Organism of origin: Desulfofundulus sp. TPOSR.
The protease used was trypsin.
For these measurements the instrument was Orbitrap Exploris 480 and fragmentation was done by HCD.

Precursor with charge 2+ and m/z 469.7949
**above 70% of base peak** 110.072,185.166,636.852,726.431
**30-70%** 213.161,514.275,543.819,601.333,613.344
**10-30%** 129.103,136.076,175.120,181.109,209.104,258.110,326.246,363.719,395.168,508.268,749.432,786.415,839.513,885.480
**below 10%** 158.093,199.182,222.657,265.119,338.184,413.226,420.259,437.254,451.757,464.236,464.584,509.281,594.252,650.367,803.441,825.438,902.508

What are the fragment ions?
y1+: 175.120
y3+: 413.226
y4+: 514.275
y5+: 613.344
y6+: 726.431
y6++: 363.719
y7+: 839.513
y7++: 420.259
b2+: 213.161
b3+: 326.246
y1-NH3+: 158.093
a2+: 185.166
immonium H: 110.072

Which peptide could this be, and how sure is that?
1. VLLVTTHR | very high

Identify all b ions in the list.
b2 and b3.

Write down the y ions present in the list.
y1, y3, y4, y5, y6 and y7.